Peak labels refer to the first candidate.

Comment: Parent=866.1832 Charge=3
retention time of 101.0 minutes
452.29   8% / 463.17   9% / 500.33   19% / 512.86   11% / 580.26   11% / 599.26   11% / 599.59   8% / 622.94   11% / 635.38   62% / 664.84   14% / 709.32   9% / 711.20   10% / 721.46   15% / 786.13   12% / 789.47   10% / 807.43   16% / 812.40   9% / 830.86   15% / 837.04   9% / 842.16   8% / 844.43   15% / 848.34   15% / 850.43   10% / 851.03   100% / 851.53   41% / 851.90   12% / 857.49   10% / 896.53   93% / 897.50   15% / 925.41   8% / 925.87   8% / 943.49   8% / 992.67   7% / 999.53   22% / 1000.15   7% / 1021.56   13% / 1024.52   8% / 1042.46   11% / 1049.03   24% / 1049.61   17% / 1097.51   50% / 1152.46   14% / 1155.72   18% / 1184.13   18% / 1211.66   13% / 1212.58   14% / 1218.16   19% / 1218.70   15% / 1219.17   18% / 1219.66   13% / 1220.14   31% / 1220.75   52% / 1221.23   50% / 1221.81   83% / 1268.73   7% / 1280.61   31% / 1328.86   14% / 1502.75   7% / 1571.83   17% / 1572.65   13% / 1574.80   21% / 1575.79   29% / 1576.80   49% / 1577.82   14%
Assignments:
y4: 500.33
y5: 599.26
b9++: 635.38
y9++: 664.84
b4: 709.32
y10++: 721.46
b10-H2O++: 842.16
b10++: 851.03
y8: 896.53
y8 iso1: 897.50
b6-H2O: 925.41
b6: 943.49
b13++: 999.53
b7-H2O: 1024.52
b7: 1042.46
b14++: 1049.03
b15++: 1097.51
b8: 1155.72
b17++: 1211.66
b9: 1268.73
y9: 1328.86
Matches:
1. (tmtpro)-SGLFFSVLLK(tmtpro)PAEVPVER [99%]
PTMs: a TMTpro tag on the N-terminus and a TMTpro tag on K10 | Elemental formula: C110[13C]14H200N24[15N]4O31 | Calculated mass: 2595.5285 Da | Mass error: -0.3 ppm | Share of listed intensity explained: 40% | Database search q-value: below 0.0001 | Protein match: biotin--[biotin carboxyl-carrier protein] ligase (KY5_5063, A0A291QEE3) | Residues: 86-103 | Taxon: Streptomyces formicae

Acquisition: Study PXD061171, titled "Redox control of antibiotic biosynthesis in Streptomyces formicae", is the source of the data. organism=Streptomyces formicae. Conditions of this sample: material: whole-cell biomass; medium: SFM agar; time: 5 days growth. The digesting enzyme was trypsin. The instrument was Orbitrap Eclipse, and the fragmentation method was CID. Fragment masses are of low resolution, good to about 0.5 m/z.